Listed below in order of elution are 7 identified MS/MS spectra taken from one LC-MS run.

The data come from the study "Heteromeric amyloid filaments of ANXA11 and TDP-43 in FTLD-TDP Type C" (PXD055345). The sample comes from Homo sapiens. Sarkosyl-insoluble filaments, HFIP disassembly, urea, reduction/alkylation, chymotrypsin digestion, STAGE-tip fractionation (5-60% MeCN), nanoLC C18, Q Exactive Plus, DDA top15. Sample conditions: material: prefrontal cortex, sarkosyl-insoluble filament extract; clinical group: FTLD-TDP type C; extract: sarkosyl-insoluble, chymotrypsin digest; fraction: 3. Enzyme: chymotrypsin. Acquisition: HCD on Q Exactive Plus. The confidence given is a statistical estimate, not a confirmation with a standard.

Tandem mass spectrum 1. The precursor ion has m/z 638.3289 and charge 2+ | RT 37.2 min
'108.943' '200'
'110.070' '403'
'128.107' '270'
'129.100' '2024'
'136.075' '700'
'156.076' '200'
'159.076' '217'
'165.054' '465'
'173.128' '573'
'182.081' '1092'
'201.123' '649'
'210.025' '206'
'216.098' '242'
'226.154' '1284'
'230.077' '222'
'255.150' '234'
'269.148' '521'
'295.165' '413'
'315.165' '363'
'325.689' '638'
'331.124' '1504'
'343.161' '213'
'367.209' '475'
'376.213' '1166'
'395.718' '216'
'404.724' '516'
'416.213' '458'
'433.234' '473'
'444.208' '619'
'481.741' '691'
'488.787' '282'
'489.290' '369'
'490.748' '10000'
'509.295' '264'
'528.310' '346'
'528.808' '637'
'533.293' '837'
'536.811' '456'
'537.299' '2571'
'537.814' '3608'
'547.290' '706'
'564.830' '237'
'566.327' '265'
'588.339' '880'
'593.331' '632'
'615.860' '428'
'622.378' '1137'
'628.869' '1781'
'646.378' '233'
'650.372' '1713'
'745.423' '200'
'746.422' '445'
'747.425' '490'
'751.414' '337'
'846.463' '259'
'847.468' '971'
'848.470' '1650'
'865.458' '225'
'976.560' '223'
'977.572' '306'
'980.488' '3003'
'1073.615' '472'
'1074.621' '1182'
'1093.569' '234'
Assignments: 490.748 = b10²⁺, 980.488 = b10, 650.372 = b6, 331.124 = int TGGD, 376.213 = b7²⁺, 622.378 = a6, 182.081 = y1, 547.290 = b11²⁺, 136.075 = Imm-Y, 325.689 = b6²⁺, 404.724 = b8²⁺, 367.209 = b7-H2O²⁺, 433.234 = b9²⁺, 295.165 = y2, 110.070 = Imm-H, 751.414 = b7, 216.098 = int TGG, 1093.569 = b11, 865.458 = b9, 230.077 = int GGD, 159.076 = int TG, 395.718 = b8-H2O²⁺, 343.161 = int GGDI
Call: RVGSHITGGDIY as its M+1 isotope (secure, 99%)
Formula: C55H87N17O18; Neutral mass: 1274.643 Da (M+1 peak); Order not shown by the fragments: R1-I6

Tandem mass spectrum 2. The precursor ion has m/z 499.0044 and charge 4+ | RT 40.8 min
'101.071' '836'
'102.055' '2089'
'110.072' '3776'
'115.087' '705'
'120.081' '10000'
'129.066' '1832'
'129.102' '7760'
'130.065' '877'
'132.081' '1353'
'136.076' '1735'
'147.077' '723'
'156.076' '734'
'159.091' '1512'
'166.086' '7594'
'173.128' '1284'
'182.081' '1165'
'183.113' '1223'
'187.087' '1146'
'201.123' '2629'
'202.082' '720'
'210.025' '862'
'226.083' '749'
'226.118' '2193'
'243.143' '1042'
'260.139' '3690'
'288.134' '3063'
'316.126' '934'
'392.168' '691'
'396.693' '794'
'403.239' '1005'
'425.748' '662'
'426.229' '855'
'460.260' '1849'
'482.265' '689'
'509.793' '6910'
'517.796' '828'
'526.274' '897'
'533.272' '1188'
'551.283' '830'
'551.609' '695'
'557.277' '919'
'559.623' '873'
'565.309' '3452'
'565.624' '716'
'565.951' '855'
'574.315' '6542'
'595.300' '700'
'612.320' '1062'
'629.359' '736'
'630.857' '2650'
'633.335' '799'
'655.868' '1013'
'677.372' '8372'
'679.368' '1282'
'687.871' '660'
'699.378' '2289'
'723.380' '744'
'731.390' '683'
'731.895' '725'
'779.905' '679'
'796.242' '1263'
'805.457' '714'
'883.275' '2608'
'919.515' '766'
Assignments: 677.372 = y5, 509.793 = y8²⁺, 574.315 = y9²⁺, 260.139 = a2, 565.309 = y9-H2O²⁺, 288.134 = b2, 630.857 = y10²⁺, 102.055 = Imm-E, 460.260 = y7²⁺, 136.076 = Imm-Y, 159.091 = Imm-W, 679.368 = y11-NH3²⁺, 182.081 = y1, 403.239 = y6²⁺, 316.126 = int NSN, 919.515 = y7, 731.895 = y12²⁺+i, 731.390 = y12²⁺, 779.905 = y13-NH3²⁺, 687.871 = y11²⁺
Call: TWENSNLEVNKPKNRY as its M+1 isotope (secure, 99%)
Formula: C87H134N26O28; Neutral mass: 1991.988 Da (M+1 peak); Order not shown by the fragments: T1-W2, E3-N4, P12-R15

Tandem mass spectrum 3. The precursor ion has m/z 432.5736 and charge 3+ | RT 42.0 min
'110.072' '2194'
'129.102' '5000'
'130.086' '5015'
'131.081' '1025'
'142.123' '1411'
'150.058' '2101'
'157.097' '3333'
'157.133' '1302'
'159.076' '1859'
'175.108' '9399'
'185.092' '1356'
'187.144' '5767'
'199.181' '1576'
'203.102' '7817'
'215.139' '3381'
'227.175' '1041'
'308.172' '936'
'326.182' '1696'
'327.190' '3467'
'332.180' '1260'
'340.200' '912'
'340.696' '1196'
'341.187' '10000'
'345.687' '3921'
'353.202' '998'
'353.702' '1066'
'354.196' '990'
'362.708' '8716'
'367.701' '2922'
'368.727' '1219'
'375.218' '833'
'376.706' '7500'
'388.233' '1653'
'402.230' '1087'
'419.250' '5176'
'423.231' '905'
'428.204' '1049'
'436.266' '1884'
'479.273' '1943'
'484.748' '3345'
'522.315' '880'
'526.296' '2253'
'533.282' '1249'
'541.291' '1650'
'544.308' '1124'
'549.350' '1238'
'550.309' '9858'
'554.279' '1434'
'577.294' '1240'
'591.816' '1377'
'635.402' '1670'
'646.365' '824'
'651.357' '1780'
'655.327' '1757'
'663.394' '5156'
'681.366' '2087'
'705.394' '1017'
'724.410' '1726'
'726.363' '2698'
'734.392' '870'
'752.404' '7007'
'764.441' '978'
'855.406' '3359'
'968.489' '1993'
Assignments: 187.144 = a2, 215.139 = b2, 855.406 = y7, 484.748 = y8²⁺, 726.363 = y6, 110.072 = Imm-H, 968.489 = y8, 655.327 = y5, 541.291 = y9²⁺, 554.279 = y4, 591.816 = y10²⁺, 428.204 = y7²⁺
Call: ITILEATHRNQ (secure, 99%)
Formula: C55H94N18O18; Precursor mass error: -0.3 ppm; Neutral mass: 1294.699 Da; Peptide ends: one end was not made by the enzyme; Order not shown by the fragments: H8-Q11

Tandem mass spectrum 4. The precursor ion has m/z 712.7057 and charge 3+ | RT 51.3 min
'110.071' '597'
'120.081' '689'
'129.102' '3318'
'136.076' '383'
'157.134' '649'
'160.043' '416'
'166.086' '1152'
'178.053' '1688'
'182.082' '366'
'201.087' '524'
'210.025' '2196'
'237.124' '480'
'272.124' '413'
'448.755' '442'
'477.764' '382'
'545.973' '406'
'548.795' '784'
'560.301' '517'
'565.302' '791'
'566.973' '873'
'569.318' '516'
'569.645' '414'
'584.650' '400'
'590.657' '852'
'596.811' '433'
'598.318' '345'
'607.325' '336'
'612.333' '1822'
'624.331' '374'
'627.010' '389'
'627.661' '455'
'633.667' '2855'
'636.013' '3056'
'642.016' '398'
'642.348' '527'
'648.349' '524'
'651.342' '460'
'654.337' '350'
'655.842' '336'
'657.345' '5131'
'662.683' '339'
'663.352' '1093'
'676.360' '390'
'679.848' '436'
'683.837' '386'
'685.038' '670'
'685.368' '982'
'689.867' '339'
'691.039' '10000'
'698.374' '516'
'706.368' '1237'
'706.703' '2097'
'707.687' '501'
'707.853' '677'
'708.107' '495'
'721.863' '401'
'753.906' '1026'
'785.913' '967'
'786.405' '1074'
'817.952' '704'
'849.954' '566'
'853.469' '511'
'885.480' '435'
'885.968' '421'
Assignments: 691.039 = precursor-CH4SO³⁺, 706.703 = precursor-NH3³⁺, 706.368 = precursor-H2O³⁺, 166.086 = y1, 785.913 = b15²⁺, 565.302 = y5, 548.795 = b11²⁺, 120.081 = Imm-F, 157.134 = a2, 849.954 = b16²⁺, 237.124 = y2, 448.755 = b9²⁺, 885.480 = b17²⁺, 721.863 = b14²⁺, 676.360 = y6-NH3
Call: AIGARARAEAEQM[Oxidation]AKKAEAF as its M+1 isotope (probable, 90%)
Formula: C90H151N29O29S; Neutral mass: 2135.095 Da (M+1 peak); Order not shown by the fragments: A1-E9, A10-E11, Q12-A14

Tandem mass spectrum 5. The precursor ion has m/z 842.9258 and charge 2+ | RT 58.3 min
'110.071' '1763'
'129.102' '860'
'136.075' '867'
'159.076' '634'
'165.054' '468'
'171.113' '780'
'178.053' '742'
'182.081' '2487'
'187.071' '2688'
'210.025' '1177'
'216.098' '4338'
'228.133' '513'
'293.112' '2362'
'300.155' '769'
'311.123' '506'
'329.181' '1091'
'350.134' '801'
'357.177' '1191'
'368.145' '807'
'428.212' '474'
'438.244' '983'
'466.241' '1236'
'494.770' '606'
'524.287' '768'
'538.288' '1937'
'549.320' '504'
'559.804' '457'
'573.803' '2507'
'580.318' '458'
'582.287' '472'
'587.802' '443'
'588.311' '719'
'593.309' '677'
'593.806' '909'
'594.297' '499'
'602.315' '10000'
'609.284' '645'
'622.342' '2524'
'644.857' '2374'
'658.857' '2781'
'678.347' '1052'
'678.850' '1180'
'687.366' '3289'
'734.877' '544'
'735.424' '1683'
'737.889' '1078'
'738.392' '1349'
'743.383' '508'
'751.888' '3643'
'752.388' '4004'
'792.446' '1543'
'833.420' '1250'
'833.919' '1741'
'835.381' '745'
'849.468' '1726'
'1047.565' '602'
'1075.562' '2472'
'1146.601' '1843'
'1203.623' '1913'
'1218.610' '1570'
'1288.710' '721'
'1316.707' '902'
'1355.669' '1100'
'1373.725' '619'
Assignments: 602.315 = b12²⁺, 216.098 = b2, 752.388 = b15²⁺+i, 751.888 = b15²⁺, 687.366 = b14²⁺, 658.857 = b13²⁺, 187.071 = int GE, 622.342 = b5, 573.803 = b11²⁺, 182.081 = y1, 1075.562 = b10, 293.112 = y2-H2O, 538.288 = b10²⁺, 1203.623 = b12, 1146.601 = b11, 110.071 = Imm-H, 833.919 = precursor-NH3²⁺, 849.468 = b8, 735.424 = b6, 1218.610 = y12, 792.446 = b7, 833.420 = precursor-H2O²⁺, 466.241 = b4, 357.177 = int GLGE, 678.850 = b14-NH3²⁺, 1355.669 = y13, 329.181 = b3, 438.244 = a4, 593.806 = b12-NH3²⁺, 1316.707 = b13, 136.075 = Imm-Y, 368.145 = y3, 350.134 = y3-H2O, 171.113 = int LG, 300.155 = int LGE, 835.381 = y8, 1288.710 = a13, 593.309 = b12-H2O²⁺, 609.284 = y6, 159.076 = int GE-CO, 1373.725 = b14, 1047.565 = a10, 734.877 = y14²⁺, 228.133 = int NL, 311.123 = y2
Call: TNLHRLGGPEAGLGEY as its M+1 isotope (secure, 99%)
Formula: C73H114N22O24; Neutral mass: 1683.837 Da (M+1 peak); Order not shown by the fragments: T1-N2, P9-E10

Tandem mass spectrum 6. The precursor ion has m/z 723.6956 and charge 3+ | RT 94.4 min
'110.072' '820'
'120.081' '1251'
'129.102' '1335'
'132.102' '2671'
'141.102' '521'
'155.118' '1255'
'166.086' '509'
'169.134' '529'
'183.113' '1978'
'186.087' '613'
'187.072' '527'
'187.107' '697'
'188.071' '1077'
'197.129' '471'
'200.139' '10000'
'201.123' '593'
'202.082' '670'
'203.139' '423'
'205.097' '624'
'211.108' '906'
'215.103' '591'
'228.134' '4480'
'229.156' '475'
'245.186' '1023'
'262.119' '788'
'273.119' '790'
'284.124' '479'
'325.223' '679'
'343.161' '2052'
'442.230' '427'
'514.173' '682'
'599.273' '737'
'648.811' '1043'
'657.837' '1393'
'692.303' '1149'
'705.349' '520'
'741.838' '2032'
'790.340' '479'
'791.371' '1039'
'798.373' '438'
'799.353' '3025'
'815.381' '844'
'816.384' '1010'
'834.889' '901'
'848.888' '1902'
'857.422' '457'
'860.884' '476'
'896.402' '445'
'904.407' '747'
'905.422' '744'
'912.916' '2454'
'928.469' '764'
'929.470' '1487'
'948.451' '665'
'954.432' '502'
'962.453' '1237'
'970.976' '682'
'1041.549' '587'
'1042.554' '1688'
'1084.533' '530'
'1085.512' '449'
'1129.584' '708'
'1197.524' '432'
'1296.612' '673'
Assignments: 200.139 = a2, 228.134 = b2, 132.102 = y1, 912.916 = b16²⁺, 343.161 = b3, 962.453 = b17²⁺, 245.186 = y2, 211.108 = b2-NH3, 110.072 = Imm-H, 904.407 = b16-NH3²⁺, 187.107 = int DV-CO, 514.173 = int DC[Carbamidomethyl]HT, 970.976 = y17²⁺, 325.223 = int PVK, 215.103 = int DV, 1084.533 = precursor²⁺, 169.134 = int PV-CO, 187.072 = int GE, 954.432 = y8-H2O, 284.124 = int GEP, 197.129 = int PV, 857.422 = y7, 442.230 = b4
Call: NLDVGEPVKMIDC[Carbamidomethyl]HTDVIL as its M+1 isotope (probable, 90%)
Formula: C93H154N24O31S2; Neutral mass: 2168.065 Da (M+1 peak); Order not shown by the fragments: N1-L2, G5-D12, C13-D16

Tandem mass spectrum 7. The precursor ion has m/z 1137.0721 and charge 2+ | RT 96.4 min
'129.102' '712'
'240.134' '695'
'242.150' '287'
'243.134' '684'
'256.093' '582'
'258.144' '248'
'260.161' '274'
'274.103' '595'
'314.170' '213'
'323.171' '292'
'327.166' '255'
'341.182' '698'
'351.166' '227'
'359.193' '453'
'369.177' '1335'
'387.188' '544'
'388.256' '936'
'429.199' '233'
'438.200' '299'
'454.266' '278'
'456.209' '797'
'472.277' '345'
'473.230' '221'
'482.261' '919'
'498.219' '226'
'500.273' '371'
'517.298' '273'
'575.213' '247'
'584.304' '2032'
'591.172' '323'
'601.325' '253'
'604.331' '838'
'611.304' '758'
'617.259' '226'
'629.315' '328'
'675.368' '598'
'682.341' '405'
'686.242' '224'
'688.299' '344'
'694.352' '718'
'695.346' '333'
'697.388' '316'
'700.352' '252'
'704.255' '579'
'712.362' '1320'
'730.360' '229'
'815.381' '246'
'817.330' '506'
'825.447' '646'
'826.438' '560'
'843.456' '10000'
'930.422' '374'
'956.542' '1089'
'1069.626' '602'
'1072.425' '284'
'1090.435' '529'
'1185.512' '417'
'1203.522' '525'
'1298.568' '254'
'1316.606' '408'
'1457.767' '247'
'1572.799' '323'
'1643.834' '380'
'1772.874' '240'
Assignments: 843.456 = y8, 584.304 = int PAASEK, 369.177 = b4-H2O, 956.542 = y9, 388.256 = y3, 482.261 = b5-H2O, 604.331 = y5, 456.209 = int PAASE, 611.304 = b6-H2O, 240.134 = int PAA, 243.134 = y2-NH3, 825.447 = y8-H2O, 1069.626 = y10, 675.368 = y6, 274.103 = b3, 256.093 = b3-H2O, 826.438 = y8-NH3, 387.188 = b4, 1090.435 = b10, 1203.522 = b11, 359.193 = a4, 1185.512 = b11-H2O, 1316.606 = b12, 682.341 = b7-H2O, 1643.834 = y15, 500.273 = b5, 472.277 = a5, 629.315 = b6, 1572.799 = y14, 242.150 = y2-H2O, 1072.425 = b10-H2O, 260.161 = y2, 517.298 = y4, 327.166 = int PAAS, 700.352 = b7, 258.144 = int EK, 1457.767 = y13, 815.381 = b8, 1772.874 = y16, 429.199 = int LEAD, 314.170 = int LEA
Call: EGSILEADC[Carbamidomethyl]DILIPAASEKQL as its M+1 isotope (secure, 99%)
Formula: C97H162N24O36S; Neutral mass: 2272.130 Da (M+1 peak); Order not shown by the fragments: E1-S3, C9-D10, P14-A15, Q20-L21